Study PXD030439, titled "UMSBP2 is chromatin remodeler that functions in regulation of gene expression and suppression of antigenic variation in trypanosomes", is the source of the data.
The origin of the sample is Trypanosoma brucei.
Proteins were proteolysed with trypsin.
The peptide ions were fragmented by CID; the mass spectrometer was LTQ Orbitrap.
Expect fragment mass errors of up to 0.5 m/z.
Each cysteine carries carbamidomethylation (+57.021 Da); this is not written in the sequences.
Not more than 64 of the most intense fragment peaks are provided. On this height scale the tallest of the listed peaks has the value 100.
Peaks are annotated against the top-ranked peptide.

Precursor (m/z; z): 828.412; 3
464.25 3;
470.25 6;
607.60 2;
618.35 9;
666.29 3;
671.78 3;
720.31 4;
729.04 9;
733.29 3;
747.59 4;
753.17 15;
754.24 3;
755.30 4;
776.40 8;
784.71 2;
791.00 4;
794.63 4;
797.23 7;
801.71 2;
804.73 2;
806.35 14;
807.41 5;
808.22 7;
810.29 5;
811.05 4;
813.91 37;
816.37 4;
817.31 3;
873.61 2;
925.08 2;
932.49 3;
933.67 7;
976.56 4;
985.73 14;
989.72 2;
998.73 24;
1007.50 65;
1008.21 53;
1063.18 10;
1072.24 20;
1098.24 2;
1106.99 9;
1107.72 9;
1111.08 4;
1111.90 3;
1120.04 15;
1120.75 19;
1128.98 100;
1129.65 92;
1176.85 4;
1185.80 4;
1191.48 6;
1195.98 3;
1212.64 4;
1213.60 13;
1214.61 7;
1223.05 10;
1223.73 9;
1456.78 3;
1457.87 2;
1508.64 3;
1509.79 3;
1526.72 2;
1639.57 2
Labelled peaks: 618.35 y5, 733.29 y6 +D, 932.49 y8 +KA, 1007.50 y19(2+), 1072.24 y20(2+) +E, 1128.98 y21(2+) +N, 753.17 y21(3+), 1185.80 y22(2+) +I, 470.25 b4, 810.29 b8, 776.40 b15(2+), 933.67 b18(2+) +KAD, 1063.18 y20-H2O(2+), 1120.04 y21-H2O(2+), 976.56 b10-H2O
Candidate peptides:
1. IINEPTAAAIAYGLDKADEGKER + a calcium ion in place of two protons (+37.947 Da) (site open) (40%)
Measured neutral mass: 2482.214 Da